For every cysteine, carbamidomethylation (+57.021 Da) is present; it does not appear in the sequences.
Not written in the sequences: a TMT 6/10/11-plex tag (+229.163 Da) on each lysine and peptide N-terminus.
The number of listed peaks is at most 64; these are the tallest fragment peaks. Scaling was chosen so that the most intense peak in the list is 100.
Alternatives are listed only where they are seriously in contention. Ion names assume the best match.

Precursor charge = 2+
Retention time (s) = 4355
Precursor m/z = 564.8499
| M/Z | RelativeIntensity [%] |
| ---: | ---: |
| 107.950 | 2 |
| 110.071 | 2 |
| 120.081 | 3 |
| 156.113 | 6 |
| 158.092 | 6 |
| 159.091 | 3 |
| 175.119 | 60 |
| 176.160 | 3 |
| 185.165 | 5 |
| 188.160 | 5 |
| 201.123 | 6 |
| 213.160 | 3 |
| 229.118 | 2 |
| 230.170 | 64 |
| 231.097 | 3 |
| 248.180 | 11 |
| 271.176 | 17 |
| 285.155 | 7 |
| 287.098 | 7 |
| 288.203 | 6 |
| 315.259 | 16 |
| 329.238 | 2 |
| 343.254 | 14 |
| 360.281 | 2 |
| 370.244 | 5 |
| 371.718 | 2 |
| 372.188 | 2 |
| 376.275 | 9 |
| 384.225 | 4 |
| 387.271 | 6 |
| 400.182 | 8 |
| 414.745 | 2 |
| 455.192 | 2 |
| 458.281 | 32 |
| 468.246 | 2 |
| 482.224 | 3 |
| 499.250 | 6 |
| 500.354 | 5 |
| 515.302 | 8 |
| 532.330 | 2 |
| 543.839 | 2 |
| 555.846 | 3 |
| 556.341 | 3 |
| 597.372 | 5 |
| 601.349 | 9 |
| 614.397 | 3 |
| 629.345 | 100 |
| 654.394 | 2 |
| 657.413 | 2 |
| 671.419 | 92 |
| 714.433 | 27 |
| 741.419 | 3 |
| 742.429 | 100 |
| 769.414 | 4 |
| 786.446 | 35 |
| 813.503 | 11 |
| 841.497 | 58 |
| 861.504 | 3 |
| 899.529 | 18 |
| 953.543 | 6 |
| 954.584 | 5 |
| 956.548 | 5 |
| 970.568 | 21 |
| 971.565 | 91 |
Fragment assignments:
  158.092 y1-NH3
  175.119 y1
  185.165 LV-CO internal
  213.160 LV internal
  230.170 whole tag
  271.176 y2-NH3
  285.155 GNL internal
  287.098 DGN internal
  288.203 y2
  315.259 a1
  343.254 b1
  370.244 y3-NH3
  384.225 GNLV internal
  387.271 y3
  400.182 DGNL internal
  458.281 b2
  500.354 y4
  515.302 b3
  555.846 parent-H2O++
  556.341 parent-NH3++
  597.372 y5-NH3
  601.349 a4
  614.397 y5
  629.345 b4
  654.394 y6-NH3
  671.419 y6
  714.433 a5
  742.429 b5
  769.414 y7-NH3
  786.446 y7
  813.503 a6
  841.497 b6
  954.584 b7
ID: IDGNLVIR
Conf.: 0.99
Chemical formula: C47[13C]4H90N13[15N]O14 | Calculated mass: 1127.6865 Da | Precursor mass error: -1.2 ppm | Bonds covered: 7 of 7 | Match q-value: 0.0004 | Source protein: NADH-cytochrome b5 reductase 3 (Cyb5r3, Q9DCN2) | Location: 85-92 | Species: Mus musculus | Measured neutral mass: 1127.685 Da

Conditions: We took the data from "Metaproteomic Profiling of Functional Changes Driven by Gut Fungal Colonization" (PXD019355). The sample was sourced from Mus musculus. Experimental condition: material: jejunal tissue. The peptides come from proteins digested with trypsin. MS2 spectra: HCD, acquired on Orbitrap Fusion Lumos.